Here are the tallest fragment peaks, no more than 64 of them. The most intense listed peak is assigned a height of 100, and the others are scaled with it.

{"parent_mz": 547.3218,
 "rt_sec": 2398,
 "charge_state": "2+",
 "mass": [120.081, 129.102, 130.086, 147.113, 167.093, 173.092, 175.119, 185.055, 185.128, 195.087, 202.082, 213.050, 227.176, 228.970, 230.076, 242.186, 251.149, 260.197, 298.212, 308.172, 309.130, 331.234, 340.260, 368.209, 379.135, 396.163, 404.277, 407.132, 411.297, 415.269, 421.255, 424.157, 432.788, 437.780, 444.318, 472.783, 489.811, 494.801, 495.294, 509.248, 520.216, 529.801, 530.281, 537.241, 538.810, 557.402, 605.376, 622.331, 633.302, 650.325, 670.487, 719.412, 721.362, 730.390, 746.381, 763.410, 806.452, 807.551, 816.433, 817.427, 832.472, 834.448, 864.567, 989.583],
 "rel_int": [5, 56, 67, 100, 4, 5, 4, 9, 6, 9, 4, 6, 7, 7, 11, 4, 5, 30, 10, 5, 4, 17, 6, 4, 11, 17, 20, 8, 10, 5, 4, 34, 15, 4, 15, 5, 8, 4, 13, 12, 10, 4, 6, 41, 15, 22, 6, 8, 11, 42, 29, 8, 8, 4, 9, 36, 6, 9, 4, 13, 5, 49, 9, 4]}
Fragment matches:
mz,ion
129.10,y1-H2O
130.09,y1-NH3
147.11,y1
167.09,internal GH-CO
185.13,internal LA
195.09,internal GH
202.08,a2
213.05,b2-NH3
227.18,internal LL
230.08,b2
242.19,y2-H2O
251.15,internal HL
260.20,y2
298.21,internal LLA
308.17,internal GHL
309.13,internal NGH
331.23,y3
340.26,internal LLL
396.16,a4
404.28,y7(2+)
407.13,b4-NH3
411.30,internal LLLA
421.26,internal GHLL
424.16,b4
432.79,y8(2+)
444.32,y4
489.81,y9(2+)
509.25,a5
520.22,b5-NH3
537.24,b5
538.81,precursor-NH3(2+)
557.40,y5
622.33,a6
633.30,b6-NH3
650.33,b6
670.49,y6
746.38,b7-NH3
763.41,b7
806.45,a8
807.55,y7
816.43,b8-H2O
817.43,b8-NH3
834.45,b8
864.57,y8
Peptide matches: {"DNGHLLLAIK": 0.99}
PTMs: none; Chemical formula: C49H84N14O14; Calculated mass: 1092.6291 Da; Precursor error: -0.1 ppm; Bond coverage: 9 of 9; Residues whose order the peaks leave open: none

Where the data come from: Digestion was done with trypsin. Mass spectrometer Orbitrap Exploris 480, fragmentation HCD.